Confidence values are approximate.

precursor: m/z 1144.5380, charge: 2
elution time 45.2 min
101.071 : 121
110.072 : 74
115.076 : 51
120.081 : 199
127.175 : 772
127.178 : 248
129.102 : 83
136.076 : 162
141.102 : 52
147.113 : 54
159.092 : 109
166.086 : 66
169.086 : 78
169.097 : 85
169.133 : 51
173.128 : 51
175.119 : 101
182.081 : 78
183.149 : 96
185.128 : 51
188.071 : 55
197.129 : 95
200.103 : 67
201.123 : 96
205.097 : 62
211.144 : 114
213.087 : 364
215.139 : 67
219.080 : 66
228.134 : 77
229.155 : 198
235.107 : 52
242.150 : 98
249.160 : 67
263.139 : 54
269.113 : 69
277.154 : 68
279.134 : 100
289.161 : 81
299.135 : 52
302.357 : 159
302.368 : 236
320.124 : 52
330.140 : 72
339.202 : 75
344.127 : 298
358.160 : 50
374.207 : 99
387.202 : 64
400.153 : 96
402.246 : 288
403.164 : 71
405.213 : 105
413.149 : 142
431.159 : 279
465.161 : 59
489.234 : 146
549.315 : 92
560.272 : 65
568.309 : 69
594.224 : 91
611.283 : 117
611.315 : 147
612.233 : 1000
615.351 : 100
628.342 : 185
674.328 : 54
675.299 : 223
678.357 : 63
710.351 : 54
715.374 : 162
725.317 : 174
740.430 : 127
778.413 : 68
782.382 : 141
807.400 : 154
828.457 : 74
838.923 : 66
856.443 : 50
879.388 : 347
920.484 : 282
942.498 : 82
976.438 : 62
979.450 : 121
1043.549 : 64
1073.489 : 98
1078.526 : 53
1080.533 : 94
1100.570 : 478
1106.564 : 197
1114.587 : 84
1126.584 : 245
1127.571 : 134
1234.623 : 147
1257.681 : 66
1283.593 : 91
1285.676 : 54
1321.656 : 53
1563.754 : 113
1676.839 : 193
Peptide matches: {"AAGIHVEELWQSNQLPDMSY": 0.99}
Modifications: none | Theoretical neutral mass: 2287.0579 Da | Precursor error: +1.5 ppm | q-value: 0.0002 | Organism: Legionella pneumophila | Observed mass: 2287.061 Da
Interpreted peaks: immonium Q 101.071, immonium H 110.072, immonium Y 136.076, immonium W 159.092, y(1) 182.081, b(3) 200.103, internal AGI 242.150, y(2) 269.113, internal QSN 330.140, internal QLP 339.202, internal PDM 344.127, internal VEE 358.160, y(3) 400.153, internal PDMS 431.159, b(6) 549.315, y(5)-H2O 594.224, y(5) 612.233, b(7) 678.357, y(6) 725.317, b(14)^2 782.382, b(8) 807.400, b(15)^2 838.923, b(9) 920.484, y(16)-H2O^2 979.450, y(18)^2 1073.489, b(10) 1106.564, b(11) 1234.623, b(12) 1321.656, b(14) 1563.754, b(15) 1676.839

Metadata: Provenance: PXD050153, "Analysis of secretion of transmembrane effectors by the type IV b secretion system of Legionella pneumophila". The sample derives from Legionella pneumophila. Digestion of the proteins employed trypsin. The spectra come from Q Exactive, and fragmentation was by HCD.